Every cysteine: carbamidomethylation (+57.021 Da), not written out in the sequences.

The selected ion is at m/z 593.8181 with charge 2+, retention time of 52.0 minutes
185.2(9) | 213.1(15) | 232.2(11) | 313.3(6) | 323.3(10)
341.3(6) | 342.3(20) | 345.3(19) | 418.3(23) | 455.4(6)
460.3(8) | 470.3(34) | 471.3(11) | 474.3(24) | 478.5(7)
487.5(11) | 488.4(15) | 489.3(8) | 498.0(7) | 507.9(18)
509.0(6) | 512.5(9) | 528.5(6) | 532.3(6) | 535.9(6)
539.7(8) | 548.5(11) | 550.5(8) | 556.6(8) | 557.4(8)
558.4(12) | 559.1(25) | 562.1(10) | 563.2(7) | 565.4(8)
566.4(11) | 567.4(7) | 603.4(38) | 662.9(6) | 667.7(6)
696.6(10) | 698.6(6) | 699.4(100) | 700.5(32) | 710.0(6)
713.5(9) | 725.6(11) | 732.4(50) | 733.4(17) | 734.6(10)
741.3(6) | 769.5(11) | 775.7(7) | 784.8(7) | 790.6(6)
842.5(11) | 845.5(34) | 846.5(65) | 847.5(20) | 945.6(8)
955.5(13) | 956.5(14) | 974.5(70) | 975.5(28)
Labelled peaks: no ion series assigned
Hits: not identified
Observed mass: 1185.622 Da

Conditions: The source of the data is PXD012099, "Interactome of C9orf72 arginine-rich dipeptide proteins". Species: Drosophila melanogaster. The sample: material: brain (adult neurons); genotype: elavGS-driven polyPR (90-100 repeats) with GSTAP tag; treatment: bait: polyPR; extract: tandem affinity purification (GSTAP). Proteolytic enzyme: trypsin. The mass spectrometer used was LTQ Orbitrap Velos, with CID as the fragmentation method. Fragments were measured at unit resolution, so match them within 0.5 m/z.